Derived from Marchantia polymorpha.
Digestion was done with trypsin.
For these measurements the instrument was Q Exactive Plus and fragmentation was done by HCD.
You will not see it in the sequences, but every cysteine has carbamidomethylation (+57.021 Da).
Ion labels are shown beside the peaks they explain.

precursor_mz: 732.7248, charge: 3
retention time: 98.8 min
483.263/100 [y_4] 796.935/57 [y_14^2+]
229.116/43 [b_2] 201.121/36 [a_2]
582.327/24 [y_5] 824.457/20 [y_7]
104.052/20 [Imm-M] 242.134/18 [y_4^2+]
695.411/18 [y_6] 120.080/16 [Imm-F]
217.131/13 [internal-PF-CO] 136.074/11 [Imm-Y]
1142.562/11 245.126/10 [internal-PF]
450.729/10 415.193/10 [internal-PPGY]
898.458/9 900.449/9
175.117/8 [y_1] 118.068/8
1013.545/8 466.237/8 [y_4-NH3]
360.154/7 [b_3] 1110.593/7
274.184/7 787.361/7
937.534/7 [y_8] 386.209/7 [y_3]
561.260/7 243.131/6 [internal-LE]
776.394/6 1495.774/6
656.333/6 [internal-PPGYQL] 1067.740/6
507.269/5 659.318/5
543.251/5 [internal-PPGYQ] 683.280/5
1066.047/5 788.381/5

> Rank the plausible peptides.
  DLMPFPPGYQLLELVPPNR (confident, 99%)

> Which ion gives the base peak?
What appears at m/z 483.263 is y_4, namely the last 4 residues (PPNR), charge 1+.